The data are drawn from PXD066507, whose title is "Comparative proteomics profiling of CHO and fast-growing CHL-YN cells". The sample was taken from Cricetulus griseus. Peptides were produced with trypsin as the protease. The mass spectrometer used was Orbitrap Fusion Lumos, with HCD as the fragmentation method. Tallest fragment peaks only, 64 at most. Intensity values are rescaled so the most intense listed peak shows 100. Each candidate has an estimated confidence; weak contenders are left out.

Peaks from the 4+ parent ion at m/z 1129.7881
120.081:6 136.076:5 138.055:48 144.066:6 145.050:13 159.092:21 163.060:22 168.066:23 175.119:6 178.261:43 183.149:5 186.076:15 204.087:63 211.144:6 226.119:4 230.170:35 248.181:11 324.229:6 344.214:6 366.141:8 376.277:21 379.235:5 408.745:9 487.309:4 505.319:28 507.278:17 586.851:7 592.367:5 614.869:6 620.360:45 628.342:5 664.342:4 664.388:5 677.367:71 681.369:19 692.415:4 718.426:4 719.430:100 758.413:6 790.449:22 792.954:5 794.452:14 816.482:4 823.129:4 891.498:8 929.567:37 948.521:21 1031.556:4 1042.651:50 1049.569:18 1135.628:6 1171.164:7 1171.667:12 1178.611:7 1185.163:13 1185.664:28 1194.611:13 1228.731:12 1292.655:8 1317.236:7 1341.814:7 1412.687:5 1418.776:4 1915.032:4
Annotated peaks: y1 +K(tmt) 376.277 | y2 +E 505.319 | y4 +GD 677.367 | y5 +I 790.449 | y6 +T 891.498 | y7 +G 948.521 | y8 +T 1049.569 | y9 +E 1178.611 | y10 +N 1292.655 | y15 1915.032 | b1 +(tmt)-N 344.214 | b2 +Y 507.278 | b3 +I 620.360 | b4 +V 719.430 | b5 +P 816.482 | b6 +I 929.567 | b7 +L 1042.651 | b8 +W 1228.731 | b9 +L 1341.814 | y2-H2O 487.309 | y8-H2O 1031.556 | a3 592.367 | HexNAc fragment oxonium 138.055 | HexNAc fragment oxonium 144.066 | HexNAc-2H2O oxonium 168.066 | HexNAc-H2O oxonium 186.076 | HexNAc oxonium 204.087 | HexHexNAc oxonium 366.141 | Y0^2 1317.236 | Y1^2 1418.776 | int. PI-CO 183.149 | int. PI 211.144 | int. PIL 324.229 | Imm-Y 136.076 | Imm-W 159.092 | whole tag 230.170
Plausible peptides:
  (tmt)-NYIVPILWLNETGTIGDEK(tmt) plus an N-glycan near 1882 Da; its composition is open, taking the precursor as the M+1 isotope peak 0.90
Precursor neutral mass: 4515.123 Da